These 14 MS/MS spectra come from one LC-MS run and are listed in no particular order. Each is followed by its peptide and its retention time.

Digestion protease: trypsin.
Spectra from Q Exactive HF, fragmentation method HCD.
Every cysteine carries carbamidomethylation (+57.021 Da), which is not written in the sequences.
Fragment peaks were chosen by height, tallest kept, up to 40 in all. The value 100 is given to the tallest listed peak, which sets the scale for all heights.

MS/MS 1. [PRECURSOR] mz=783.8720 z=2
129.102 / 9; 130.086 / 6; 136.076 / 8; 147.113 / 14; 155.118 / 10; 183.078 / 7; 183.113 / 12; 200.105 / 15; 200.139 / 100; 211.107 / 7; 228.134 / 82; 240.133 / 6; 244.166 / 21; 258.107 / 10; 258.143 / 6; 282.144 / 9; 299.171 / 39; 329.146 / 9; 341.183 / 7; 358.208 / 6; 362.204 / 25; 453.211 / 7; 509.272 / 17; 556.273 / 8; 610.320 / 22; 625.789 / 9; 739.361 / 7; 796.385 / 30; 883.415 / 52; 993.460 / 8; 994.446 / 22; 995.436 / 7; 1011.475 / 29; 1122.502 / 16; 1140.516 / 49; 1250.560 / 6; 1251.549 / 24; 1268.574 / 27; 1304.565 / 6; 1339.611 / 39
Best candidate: NLAQEQSGETFSQK
Posterior probability: 99%
What each peak is: y1-H2O 129.102 | y1-NH3 130.086 | y1 147.113 | AQ internal 200.105 | a2 200.139 | b2-NH3 211.107 | b2 228.134 | QE internal 258.107 | y2-NH3 258.143 | b3-NH3 282.144 | b3 299.171 | AQE internal 329.146 | y3 362.204 | y4 509.272 | b5 556.273 | y5 610.320 | y11-H2O^2 625.789 | y6 739.361 | y7 796.385 | y8 883.415 | y9-H2O 993.460 | y9-NH3 994.446 | y9 1011.475 | y10-H2O 1122.502 | y10 1140.516 | y11-H2O 1250.560 | y11-NH3 1251.549 | y11 1268.574 | y12 1339.611
Recorded at 20.9 min

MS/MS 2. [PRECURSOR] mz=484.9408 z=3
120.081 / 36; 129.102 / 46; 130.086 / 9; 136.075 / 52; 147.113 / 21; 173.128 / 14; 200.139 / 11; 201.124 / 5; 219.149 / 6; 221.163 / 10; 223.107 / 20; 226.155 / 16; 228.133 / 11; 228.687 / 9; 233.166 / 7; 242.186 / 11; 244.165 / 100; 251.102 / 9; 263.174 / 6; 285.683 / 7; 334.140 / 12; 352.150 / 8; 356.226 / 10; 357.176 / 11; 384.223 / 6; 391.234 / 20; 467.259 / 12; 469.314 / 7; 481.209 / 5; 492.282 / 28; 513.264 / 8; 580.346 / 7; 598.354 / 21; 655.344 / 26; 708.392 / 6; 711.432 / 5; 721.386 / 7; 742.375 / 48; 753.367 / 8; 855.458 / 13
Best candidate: LKNIELSYTFPK
Posterior probability: 99%
What each peak is: immonium F 120.081 | y1-H2O 129.102 | y1-NH3 130.086 | immonium Y 136.075 | y1 147.113 | LS-CO internal 173.128 | NI-CO internal 200.139 | LS internal 201.124 | SY-CO internal 223.107 | b4-H2O^2 226.155 | NI internal 228.133 | b2 242.186 | y2 244.165 | SY internal 251.102 | SYT-H2O internal 334.140 | SYT internal 352.150 | b3 356.226 | NIE internal 357.176 | y3 391.234 | b4 469.314 | y4 492.282 | b5-H2O 580.346 | b5 598.354 | y5 655.344 | b6 711.432 | y6 742.375 | y7 855.458
Recorded at 36.2 min

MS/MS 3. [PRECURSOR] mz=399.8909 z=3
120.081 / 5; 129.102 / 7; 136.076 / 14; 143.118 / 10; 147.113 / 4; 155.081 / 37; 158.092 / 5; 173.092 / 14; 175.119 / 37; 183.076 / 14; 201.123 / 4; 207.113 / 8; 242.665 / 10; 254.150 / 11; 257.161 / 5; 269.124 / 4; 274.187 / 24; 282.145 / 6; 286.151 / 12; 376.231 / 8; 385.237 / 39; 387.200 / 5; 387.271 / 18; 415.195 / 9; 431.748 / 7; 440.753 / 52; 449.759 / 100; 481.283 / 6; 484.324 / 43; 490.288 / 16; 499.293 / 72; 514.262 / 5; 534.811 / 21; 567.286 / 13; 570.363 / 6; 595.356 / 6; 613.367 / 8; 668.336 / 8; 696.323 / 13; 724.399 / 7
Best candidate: EAVEREPLVR
Posterior probability: 99%
What each peak is: y1-NH3 158.092 | a2 173.092 | y1 175.119 | b2-H2O 183.076 | y4^2 242.665 | y2-NH3 257.161 | y2 274.187 | b3-H2O 282.145 | ER internal 286.151 | y6-H2O^2 376.231 | y6^2 385.237 | y3 387.271 | ERE internal 415.195 | y7-H2O^2 440.753 | y7^2 449.759 | y4 484.324 | y8-H2O^2 490.288 | y8^2 499.293 | VERE internal 514.262 | y9^2 534.811 | b5-H2O 567.286 | y5-H2O 595.356 | y5 613.367
Recorded at 18.5 min

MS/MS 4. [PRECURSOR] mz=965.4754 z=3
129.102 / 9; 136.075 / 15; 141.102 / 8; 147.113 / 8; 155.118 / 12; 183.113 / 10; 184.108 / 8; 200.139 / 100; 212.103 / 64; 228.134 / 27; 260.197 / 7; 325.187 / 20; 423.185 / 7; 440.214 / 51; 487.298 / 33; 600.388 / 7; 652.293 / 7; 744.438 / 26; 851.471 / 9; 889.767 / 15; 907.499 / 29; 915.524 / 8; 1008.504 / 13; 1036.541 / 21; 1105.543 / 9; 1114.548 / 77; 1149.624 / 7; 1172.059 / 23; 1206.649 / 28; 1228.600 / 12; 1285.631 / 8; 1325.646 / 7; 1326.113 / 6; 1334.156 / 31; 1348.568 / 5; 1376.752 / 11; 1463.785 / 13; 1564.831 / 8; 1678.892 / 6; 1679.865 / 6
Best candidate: NIPNIDPDSSYNTSGLGLEYGSLPSRK
Posterior probability: 99%
What each peak is: y1-H2O 129.102 | immonium Y 136.075 | y1 147.113 | PN-CO internal 184.108 | a2 200.139 | PN internal 212.103 | b2 228.134 | b3 325.187 | PNID internal 440.214 | y4 487.298 | y5 600.388 | PNIDPD internal 652.293 | y7 744.438 | y25^3 889.767 | y8 907.499 | y19^2 1008.504 | y9 1036.541 | y21-H2O^2 1105.543 | y21^2 1114.548 | y10 1149.624 | y22^2 1172.059 | y11 1206.649 | y23^2 1228.600 | y24^2 1285.631 | y25-NH3^2 1325.646 | y25^2 1334.156 | y13 1376.752 | y14 1463.785 | y15 1564.831
Recorded at 39.2 min

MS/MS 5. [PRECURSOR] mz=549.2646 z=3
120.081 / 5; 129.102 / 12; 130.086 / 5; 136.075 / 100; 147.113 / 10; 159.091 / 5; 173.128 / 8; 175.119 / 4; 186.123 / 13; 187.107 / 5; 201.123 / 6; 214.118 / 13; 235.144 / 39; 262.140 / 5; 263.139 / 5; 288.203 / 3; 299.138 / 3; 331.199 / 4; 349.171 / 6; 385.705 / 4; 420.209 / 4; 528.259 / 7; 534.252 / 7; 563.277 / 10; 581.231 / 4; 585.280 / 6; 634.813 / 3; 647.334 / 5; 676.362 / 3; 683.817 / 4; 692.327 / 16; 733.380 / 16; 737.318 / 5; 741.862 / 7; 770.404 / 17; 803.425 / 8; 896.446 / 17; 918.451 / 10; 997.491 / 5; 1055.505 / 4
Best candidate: YVDVNHDGVINASDK
Posterior probability: 99%
What each peak is: y1-H2O 129.102 | y1-NH3 130.086 | immonium Y 136.075 | y1 147.113 | VN-CO internal 186.123 | VN internal 214.118 | a2 235.144 | y2 262.140 | b2 263.139 | y3 349.171 | y4 420.209 | y10^2 528.259 | y5 534.252 | y11^2 585.280 | y12^2 634.813 | y6 647.334 | b13-H2O^2 683.817 | y13^2 692.327 | y14^2 741.862 | y8 803.425 | y9 918.451 | y10 1055.505
Recorded at 23.2 min

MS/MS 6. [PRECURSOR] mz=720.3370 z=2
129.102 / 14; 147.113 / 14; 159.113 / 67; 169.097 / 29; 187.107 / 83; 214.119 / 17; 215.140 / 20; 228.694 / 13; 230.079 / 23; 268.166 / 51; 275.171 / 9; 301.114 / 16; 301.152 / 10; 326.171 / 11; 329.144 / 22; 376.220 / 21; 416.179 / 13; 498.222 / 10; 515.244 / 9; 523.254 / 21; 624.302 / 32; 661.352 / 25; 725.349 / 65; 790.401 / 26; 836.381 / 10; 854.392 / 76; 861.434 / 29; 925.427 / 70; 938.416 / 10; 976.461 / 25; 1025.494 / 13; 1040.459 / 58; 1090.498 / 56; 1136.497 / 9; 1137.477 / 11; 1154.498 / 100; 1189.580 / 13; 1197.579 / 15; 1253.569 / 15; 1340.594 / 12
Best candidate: VSVNDAETTM(+15.99)TQK
Posterior probability: 99%
What each peak is: y1-H2O 129.102 | y1 147.113 | a2 159.113 | b2-H2O 169.097 | b2 187.107 | VN internal 214.119 | ND internal 230.079 | b3-H2O 268.166 | y2 275.171 | NDA internal 301.114 | SVN internal 301.152 | VND internal 329.144 | y3 376.220 | SVND internal 416.179 | b5-NH3 498.222 | b5 515.244 | y4 523.254 | y5 624.302 | y6-CH4SO 661.352 | y6 725.349 | y7-H2O 836.381 | y7 854.392 | y8-CH4SO 861.434 | y8 925.427 | y9-CH4SO 976.461 | y9 1040.459 | y10-CH4SO 1090.498 | y10-H2O 1136.497 | y10-NH3 1137.477 | y10 1154.498 | y11 1253.569 | y12 1340.594
Recorded at 14.7 min

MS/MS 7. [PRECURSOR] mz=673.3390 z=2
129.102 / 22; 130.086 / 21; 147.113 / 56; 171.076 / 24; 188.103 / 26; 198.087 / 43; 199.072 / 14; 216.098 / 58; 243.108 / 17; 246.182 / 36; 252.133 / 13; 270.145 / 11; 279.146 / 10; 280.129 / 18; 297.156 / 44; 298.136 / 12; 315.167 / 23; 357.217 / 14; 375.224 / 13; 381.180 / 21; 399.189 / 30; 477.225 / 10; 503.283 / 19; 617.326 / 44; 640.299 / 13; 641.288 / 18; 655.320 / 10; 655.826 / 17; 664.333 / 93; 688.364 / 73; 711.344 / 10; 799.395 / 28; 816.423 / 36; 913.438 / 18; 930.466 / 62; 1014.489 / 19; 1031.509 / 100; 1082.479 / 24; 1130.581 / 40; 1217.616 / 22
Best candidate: QSVTNQANQEVK
Posterior probability: 99%
What each peak is: y1-H2O 129.102 | y1-NH3 130.086 | y1 147.113 | a2 188.103 | b2-H2O 198.087 | b2-NH3 199.072 | b2 216.098 | NQ internal 243.108 | y2 246.182 | b3-H2O 297.156 | b3 315.167 | y3-H2O 357.217 | y3 375.224 | b4-NH3 399.189 | y4 503.283 | y5 617.326 | b6-H2O 640.299 | b6-NH3 641.288 | precursor-H2O^2 664.333 | y6 688.364 | b7-H2O 711.344 | y7-NH3 799.395 | y7 816.423 | y8-NH3 913.438 | y8 930.466 | y9-NH3 1014.489 | y9 1031.509 | b10-H2O 1082.479 | y10 1130.581 | y11 1217.616
Recorded at 12.8 min

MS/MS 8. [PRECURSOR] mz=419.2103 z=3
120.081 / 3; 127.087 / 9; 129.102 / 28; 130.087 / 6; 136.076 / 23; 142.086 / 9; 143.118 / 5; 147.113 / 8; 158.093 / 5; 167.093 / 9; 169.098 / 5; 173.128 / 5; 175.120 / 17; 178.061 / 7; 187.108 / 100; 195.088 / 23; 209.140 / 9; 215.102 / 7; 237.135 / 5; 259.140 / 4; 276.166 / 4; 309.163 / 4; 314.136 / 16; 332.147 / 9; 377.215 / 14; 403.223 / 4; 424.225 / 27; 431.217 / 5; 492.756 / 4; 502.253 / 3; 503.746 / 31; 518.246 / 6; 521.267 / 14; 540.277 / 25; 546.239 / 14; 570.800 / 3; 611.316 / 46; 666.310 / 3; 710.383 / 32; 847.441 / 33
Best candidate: DVGHHVAYTTR
Posterior probability: 99%
What each peak is: immonium Y 136.076 | y1-NH3 158.093 | GH-CO internal 167.093 | y1 175.120 | a2 187.108 | GH internal 195.088 | HV-CO internal 209.140 | b2 215.102 | HV internal 237.135 | y2-NH3 259.140 | y2 276.166 | GHH internal 332.147 | y3 377.215 | y7^2 424.225 | VGHH internal 431.217 | y8^2 492.756 | a5 518.246 | y9^2 521.267 | y4 540.277 | b5 546.239 | y10^2 570.800 | y5 611.316 | y6 710.383 | y7 847.441
Recorded at 12.4 min

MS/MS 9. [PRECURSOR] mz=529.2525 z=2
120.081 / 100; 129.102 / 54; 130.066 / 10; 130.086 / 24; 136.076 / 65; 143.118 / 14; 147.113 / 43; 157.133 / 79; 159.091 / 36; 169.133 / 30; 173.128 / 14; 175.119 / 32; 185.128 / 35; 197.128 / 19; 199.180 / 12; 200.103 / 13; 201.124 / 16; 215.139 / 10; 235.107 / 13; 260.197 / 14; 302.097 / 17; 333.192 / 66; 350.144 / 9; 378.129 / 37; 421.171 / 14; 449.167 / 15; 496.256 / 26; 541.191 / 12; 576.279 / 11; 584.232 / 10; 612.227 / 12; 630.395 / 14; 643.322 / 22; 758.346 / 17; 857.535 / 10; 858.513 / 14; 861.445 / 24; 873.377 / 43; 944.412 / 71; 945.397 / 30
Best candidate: IADDFYWK
Posterior probability: 99%
What each peak is: immonium F 120.081 | y1-H2O 129.102 | y1-NH3 130.086 | immonium Y 136.076 | y1 147.113 | a2 157.133 | immonium W 159.091 | b2 185.128 | ADD internal 302.097 | y2 333.192 | DDF internal 378.129 | ADDF internal 449.167 | y3 496.256 | DDFY internal 541.191 | y4 643.322 | y5 758.346 | y6 873.377 | y7 944.412
Recorded at 37.0 min

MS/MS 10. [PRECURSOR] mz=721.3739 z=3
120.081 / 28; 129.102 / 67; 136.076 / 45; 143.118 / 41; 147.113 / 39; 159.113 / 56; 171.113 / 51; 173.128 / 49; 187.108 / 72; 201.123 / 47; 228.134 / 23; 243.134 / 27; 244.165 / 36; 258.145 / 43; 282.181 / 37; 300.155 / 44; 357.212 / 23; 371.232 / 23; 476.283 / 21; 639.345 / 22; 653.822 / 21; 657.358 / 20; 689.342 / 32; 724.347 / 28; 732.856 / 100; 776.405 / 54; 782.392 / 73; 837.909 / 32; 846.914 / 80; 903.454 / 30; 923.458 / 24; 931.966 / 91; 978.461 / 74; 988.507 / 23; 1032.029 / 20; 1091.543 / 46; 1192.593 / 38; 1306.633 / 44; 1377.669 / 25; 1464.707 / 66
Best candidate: VSLGLEVSANTLSDHYNSKK
Posterior probability: 99%
What each peak is: y1-H2O 129.102 | immonium Y 136.076 | LG-CO internal 143.118 | y1 147.113 | a2 159.113 | LG internal 171.113 | SL-CO internal 173.128 | b2 187.108 | SL internal 201.123 | LE internal 243.134 | SLG internal 258.145 | b3-H2O 282.181 | GLE internal 300.155 | b4 357.212 | y4 476.283 | y5 639.345 | y11^2 653.822 | y12^2 689.342 | y13-NH3^2 724.347 | y13^2 732.856 | y6 776.405 | y14^2 782.392 | y15-H2O^2 837.909 | y15^2 846.914 | y16^2 903.454 | y17-NH3^2 923.458 | y17^2 931.966 | y8 978.461 | y18^2 988.507 | y19^2 1032.029 | y9 1091.543 | y10 1192.593 | y11 1306.633 | y12 1377.669 | y13 1464.707
Recorded at 34.1 min

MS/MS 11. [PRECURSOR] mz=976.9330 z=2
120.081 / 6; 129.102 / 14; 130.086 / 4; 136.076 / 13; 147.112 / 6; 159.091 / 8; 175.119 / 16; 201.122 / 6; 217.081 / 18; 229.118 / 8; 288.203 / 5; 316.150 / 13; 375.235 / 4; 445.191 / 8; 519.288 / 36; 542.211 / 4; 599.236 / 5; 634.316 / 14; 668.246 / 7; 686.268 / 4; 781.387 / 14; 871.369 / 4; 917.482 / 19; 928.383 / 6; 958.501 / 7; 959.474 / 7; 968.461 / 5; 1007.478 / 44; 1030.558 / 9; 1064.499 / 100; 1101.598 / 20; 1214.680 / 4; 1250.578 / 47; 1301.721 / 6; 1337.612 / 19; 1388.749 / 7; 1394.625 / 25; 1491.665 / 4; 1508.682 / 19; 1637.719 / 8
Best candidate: TDVENGSWGPEFDGSSLR
Posterior probability: 99%
What each peak is: immonium F 120.081 | immonium W 159.091 | y1 175.119 | SL internal 201.122 | b2 217.081 | VE internal 229.118 | y2 288.203 | b3 316.150 | y3 375.235 | b4 445.191 | y5 519.288 | b5-NH3 542.211 | b6-NH3 599.236 | y6 634.316 | b7-NH3 686.268 | y7 781.387 | b9-H2O 928.383 | y9 1007.478 | y10 1064.499 | y11 1250.578 | y12 1337.612 | y13 1394.625 | y14 1508.682 | y15 1637.719
Recorded at 37.7 min

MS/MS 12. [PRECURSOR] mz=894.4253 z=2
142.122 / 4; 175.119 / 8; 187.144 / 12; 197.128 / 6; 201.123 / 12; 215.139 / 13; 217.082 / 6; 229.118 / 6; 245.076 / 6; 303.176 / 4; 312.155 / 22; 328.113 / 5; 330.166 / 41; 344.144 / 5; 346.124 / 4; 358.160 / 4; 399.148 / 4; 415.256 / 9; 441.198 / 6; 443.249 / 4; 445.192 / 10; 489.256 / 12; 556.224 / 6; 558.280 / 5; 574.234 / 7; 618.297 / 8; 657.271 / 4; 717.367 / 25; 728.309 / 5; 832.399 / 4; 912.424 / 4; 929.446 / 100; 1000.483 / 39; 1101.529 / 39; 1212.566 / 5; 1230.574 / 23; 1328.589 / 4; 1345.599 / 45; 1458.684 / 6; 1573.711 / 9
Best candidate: ITDIDETAPDVEWQR
Posterior probability: 99%
What each peak is: y1 175.119 | a2 187.144 | b2-H2O 197.128 | DI-CO internal 201.123 | b2 215.139 | TD internal 217.082 | DI internal 229.118 | DE internal 245.076 | y2 303.176 | b3-H2O 312.155 | DET-H2O internal 328.113 | b3 330.166 | DID internal 344.144 | DET internal 346.124 | IDE internal 358.160 | a4 415.256 | PDVE internal 441.198 | b4 443.249 | TDID internal 445.192 | y3 489.256 | b5 558.280 | y4 618.297 | y5 717.367 | y6 832.399 | y7-NH3 912.424 | y7 929.446 | y8 1000.483 | y9 1101.529 | y10-H2O 1212.566 | y10 1230.574 | y11 1345.599 | y12 1458.684 | y13 1573.711
Recorded at 35.3 min

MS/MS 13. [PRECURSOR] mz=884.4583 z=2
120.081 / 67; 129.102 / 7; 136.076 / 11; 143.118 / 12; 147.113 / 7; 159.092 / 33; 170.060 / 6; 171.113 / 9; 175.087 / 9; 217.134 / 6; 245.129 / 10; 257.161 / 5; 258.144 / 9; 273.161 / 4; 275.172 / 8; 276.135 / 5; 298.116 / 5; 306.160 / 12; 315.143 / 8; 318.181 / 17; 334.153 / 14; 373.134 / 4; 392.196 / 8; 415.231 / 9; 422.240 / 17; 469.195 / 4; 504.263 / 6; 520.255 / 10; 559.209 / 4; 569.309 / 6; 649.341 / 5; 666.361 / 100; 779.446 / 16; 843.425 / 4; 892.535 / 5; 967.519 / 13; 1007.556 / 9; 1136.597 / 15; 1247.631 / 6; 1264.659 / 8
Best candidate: GIFWQEDIIPFFQK
Posterior probability: 99%
What each peak is: immonium F 120.081 | y1-H2O 129.102 | a2 143.118 | y1 147.113 | immonium W 159.092 | b2 171.113 | PF-CO internal 217.134 | PF internal 245.129 | y2-H2O 257.161 | y2-NH3 258.144 | y2 275.172 | FQ internal 276.135 | FW-CO internal 306.160 | b3 318.181 | FW internal 334.153 | QED internal 373.134 | PFF internal 392.196 | y3 422.240 | b4 504.263 | PFFQ internal 520.255 | y4 569.309 | y5-NH3 649.341 | y5 666.361 | y6 779.446 | y7 892.535 | y8 1007.556 | y9 1136.597 | y10-NH3 1247.631 | y10 1264.659
Recorded at 49.0 min

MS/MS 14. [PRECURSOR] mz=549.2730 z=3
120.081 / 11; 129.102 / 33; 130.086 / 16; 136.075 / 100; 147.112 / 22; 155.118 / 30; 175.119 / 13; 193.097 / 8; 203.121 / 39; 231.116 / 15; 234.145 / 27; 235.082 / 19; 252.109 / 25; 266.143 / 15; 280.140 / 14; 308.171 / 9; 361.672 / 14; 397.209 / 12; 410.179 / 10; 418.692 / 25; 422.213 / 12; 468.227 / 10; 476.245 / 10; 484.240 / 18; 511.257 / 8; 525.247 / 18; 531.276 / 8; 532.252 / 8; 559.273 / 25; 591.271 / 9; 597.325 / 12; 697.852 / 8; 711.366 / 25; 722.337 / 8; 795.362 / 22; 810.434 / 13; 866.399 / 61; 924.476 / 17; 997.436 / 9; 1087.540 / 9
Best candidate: NHGLHYNVNLSYSK
Posterior probability: 99%
What each peak is: y1-H2O 129.102 | y1-NH3 130.086 | immonium Y 136.075 | y1 147.112 | y2 234.145 | b2-NH3 235.082 | b2 252.109 | b5^2 280.140 | HGL internal 308.171 | b6^2 361.672 | y3 397.209 | b7-NH3^2 410.179 | b7^2 418.692 | b4 422.213 | b8^2 468.227 | y4 484.240 | y13^3 511.257 | b9^2 525.247 | a5 531.276 | b5 559.273 | y5 597.325 | y12^2 697.852 | y6 711.366 | b6 722.337 | y7 810.434 | y8 924.476 | y9 1087.540
Recorded at 26.3 min